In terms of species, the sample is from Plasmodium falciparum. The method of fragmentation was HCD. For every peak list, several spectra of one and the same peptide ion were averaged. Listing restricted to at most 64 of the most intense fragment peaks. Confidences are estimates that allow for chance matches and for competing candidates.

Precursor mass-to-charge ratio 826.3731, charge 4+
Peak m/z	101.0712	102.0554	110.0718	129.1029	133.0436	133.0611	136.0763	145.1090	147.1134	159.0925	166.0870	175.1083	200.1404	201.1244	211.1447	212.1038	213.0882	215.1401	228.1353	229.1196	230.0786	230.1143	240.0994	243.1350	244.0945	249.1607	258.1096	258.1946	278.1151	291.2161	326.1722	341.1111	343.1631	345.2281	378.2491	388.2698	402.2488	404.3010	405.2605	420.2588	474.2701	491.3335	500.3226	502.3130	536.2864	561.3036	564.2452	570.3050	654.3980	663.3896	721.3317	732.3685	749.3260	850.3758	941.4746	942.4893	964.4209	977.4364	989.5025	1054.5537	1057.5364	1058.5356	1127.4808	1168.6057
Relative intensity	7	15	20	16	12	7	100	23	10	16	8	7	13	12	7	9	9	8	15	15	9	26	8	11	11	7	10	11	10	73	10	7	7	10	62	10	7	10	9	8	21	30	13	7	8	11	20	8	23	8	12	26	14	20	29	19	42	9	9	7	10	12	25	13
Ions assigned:
291.22  y(1) +K(+144.10)
378.25  y(2) +S
491.33  y(3) +L
654.40  y(4) +Y
941.47  y(7) +DGD
1054.55  y(8) +I
1168.61  y(9) +N
345.23  b(2) +(+144.10)-SL
474.27  b(3) +E
561.30  b(4) +S
721.33  b(5) +C(+57.02)
850.38  b(6) +E
964.42  b(7) +N
1127.48  b(8) +Y
200.14  internal NI-CO
201.12  internal LS
215.14  internal LE-CO
228.14  internal NI
229.12  internal ID
230.08  internal DN
243.14  internal LE
244.09  internal EN
278.12  internal NY
343.16  internal NID
102.06  Imm-E
133.04  Imm-C(cam)
136.08  Imm-Y
145.11  whole tag
942.49  y(7) isotope
Possible sequences:
1) (+144.10)-SLESC(+57.02)ENYLEDNYNC(+57.02)VNIDGDYLSK(+144.10), 99%
Modified residues: an iTRAQ 4-plex tag on the N-terminus, carbamidomethylation on C5, carbamidomethylation on C15 and an iTRAQ 4-plex tag on K25; Calculated mass: 3301.4635 Da; Share of listed intensity explained: 63%; Bond coverage: 14 of 24; Protein: Structural maintenance of chromosomes protein 3 homolog (PFD0685c, Q8I1U7); Location: 624-648; Stretches of unproven order: S1-L2, L9-V16, D19-D21